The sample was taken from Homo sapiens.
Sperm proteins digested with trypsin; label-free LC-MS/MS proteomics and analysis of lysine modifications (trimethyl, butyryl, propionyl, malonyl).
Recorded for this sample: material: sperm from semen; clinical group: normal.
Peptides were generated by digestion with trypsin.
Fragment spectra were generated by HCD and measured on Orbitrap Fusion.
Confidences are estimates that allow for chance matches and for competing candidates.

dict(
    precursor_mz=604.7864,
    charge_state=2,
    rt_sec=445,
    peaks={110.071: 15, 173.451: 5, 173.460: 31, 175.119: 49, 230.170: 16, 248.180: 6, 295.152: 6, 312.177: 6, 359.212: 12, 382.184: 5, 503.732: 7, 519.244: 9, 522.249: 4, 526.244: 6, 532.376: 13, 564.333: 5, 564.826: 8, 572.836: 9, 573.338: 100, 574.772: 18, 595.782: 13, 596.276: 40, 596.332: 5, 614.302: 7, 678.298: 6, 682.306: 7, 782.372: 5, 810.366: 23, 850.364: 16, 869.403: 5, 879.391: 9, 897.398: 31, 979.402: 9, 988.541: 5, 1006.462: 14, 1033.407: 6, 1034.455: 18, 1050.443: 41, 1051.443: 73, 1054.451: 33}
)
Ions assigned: 175.119 (y1 +R) | 312.177 (y2 +H) | 850.364 (y6) | 359.212 (b1 +[TMT6plex]-E) | 519.244 (b2 +C[Carbamidomethyl]) | 682.306 (b3 +Y) | 810.366 (b4 +Q) | 897.398 (b5 +S) | 1034.455 (b6 +H) | 295.152 (y2-NH3) | 382.184 (y3-NH3) | 879.391 (b5-H2O) | 782.372 (a4) | 869.403 (a5) | 1006.462 (a6) | 595.782 (prec-H2O^2) | 596.276 (prec-NH3^2) | 110.071 (Imm-H) | 230.170 (cleaved tag)
Leading candidate: [TMT6plex]-EC[Carbamidomethyl]YQSHR - confident
Elemental formula: C47[13C]4H78N15[15N]O16S
Precursor error: -2.0 ppm
Explained intensity: 43%
Cleavages seen: 6 of 6
Species: Homo sapiens
Measured neutral mass: 1207.558 Da